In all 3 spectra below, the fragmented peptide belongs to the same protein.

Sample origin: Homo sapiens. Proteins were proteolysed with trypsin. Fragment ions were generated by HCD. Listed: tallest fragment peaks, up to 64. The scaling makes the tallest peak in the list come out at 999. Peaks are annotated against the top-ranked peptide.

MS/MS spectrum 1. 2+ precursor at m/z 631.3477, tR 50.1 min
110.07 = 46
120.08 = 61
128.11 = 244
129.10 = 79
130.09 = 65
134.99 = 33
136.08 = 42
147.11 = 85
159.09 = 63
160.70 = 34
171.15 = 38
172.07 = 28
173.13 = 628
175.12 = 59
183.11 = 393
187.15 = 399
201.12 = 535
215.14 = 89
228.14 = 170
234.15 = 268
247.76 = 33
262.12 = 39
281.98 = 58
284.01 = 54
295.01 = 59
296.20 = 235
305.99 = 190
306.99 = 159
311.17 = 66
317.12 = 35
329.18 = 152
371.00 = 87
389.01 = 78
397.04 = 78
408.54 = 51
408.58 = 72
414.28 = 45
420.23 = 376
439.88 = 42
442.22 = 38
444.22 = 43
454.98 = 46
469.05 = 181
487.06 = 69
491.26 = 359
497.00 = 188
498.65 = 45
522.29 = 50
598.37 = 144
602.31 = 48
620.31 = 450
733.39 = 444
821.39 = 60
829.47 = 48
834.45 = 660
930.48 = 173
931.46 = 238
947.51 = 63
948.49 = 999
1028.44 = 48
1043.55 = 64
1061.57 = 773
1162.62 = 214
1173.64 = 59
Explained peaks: 147.11 [y1], 234.15 [y2], 420.23 [y3], 491.26 [y4], 620.31 [y5], 733.39 [y6], 834.45 [y7], 948.49 [y8], 1061.57 [y9], 1162.62 [y10], 201.12 [b2], 129.10 [y1-18], 130.09 [y1-17], 930.48 [y8-18], 931.46 [y8-17], 1043.55 [y9-18], 522.29 [y9-18^2], 183.11 [b2-18], 296.20 [b3-18], 173.13 [a2], 187.15 [int(TL-28)], 215.14 [int(TL)], 228.14 [int(LN)], 311.17 [int(TLN-18)], 329.18 [int(TLN)], 159.09 [immonium W]
Sequences that fit:
1. VTLNTLQ(+0.98)AWSK, probability 99%

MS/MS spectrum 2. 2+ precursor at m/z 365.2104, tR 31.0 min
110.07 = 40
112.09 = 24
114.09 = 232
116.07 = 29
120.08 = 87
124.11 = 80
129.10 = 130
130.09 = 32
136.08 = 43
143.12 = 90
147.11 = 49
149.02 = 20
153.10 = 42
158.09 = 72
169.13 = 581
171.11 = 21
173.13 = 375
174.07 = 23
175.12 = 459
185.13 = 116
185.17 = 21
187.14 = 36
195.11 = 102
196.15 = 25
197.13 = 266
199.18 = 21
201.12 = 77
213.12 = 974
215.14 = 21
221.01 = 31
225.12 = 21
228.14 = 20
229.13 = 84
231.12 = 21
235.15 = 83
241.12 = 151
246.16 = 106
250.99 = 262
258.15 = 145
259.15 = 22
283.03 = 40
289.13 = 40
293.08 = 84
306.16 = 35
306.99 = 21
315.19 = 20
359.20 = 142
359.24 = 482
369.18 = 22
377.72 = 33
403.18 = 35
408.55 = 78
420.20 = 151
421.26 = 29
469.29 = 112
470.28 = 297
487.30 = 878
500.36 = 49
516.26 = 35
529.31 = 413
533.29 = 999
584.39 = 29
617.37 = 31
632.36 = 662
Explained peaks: 175.12 [y1], 306.16 [y2], 420.20 [y3], 533.29 [y4], 632.36 [y5], 197.13 [b2], 158.09 [y1-17], 289.13 [y2-17], 403.18 [y3-17], 516.26 [y4-17], 169.13 [a2], 112.09 [immonium R-17]
Sequences that fit:
1. PVLNMR, probability 99%

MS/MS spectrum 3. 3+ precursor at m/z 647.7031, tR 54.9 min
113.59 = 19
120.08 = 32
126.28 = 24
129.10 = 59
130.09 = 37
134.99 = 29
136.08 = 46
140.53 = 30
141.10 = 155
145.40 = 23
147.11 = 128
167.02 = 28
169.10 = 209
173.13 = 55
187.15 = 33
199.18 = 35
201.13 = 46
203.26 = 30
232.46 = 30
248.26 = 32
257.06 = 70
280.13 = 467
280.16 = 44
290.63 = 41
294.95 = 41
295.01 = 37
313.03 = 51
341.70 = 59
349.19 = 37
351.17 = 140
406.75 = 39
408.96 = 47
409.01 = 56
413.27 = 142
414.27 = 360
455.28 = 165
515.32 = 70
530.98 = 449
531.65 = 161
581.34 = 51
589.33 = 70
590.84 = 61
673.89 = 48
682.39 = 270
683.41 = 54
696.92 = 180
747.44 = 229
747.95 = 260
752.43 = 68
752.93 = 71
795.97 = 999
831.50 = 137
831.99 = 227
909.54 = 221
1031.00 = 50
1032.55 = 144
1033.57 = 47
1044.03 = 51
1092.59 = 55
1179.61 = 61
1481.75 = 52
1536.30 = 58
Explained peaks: 147.11 [y1], 414.27 [y4], 515.32 [y5], 406.75 [y8^2], 909.54 [y9], 455.28 [y9^2], 590.84 [y11^2], 696.92 [y13^2], 747.44 [y14^2], 795.97 [y15^2], 831.50 [y16^2], 280.13 [b3], 351.17 [b4], 1032.55 [b10], 129.10 [y1-18], 130.09 [y1-17], 141.10 [int(AP-28)], 169.10 [int(AP)], 173.13 [int(TV-28)], 201.13 [int(TV)], 682.39 [int(PTVIRD)], 747.95 [y14^2 iso1], 831.99 [y16^2 iso1]
Sequences that fit:
1. (-17.03)-QAPAPTVIRDPPSITPAVK, probability 99%

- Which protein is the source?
  Chromatin assembly factor 1 subunit B (CHAF1B, Q13112).

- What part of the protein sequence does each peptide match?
  PVLNMR (388-393), QAPAPTVIRDPPSITPAVK (439-457), VTLNTLQAWSK (484-494).

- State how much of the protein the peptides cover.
  A total of 36 of 559 residues (6%).